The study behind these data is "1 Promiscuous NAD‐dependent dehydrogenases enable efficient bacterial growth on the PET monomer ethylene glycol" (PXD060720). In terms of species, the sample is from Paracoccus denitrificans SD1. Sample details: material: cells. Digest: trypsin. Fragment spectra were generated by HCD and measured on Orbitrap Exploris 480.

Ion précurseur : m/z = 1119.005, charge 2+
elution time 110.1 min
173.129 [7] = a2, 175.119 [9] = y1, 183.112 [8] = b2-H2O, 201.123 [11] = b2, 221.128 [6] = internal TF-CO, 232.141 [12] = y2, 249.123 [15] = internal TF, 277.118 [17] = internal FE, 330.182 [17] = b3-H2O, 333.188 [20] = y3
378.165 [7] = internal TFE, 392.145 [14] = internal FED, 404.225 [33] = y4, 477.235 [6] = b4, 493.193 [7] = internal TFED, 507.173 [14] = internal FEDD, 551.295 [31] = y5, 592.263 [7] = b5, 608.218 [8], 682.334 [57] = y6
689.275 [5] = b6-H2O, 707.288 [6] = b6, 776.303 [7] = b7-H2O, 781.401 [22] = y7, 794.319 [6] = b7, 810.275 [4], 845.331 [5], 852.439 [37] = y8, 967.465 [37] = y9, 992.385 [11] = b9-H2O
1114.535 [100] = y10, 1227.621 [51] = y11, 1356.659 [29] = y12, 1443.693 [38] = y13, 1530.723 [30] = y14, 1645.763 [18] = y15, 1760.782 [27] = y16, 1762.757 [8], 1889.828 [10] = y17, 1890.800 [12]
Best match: VTFEDDSSEIFDAVMFATGR, almost certain
Modified residues: none
Share of listed intensity explained: 95%
Precursor neutral mass: 2235.995 Da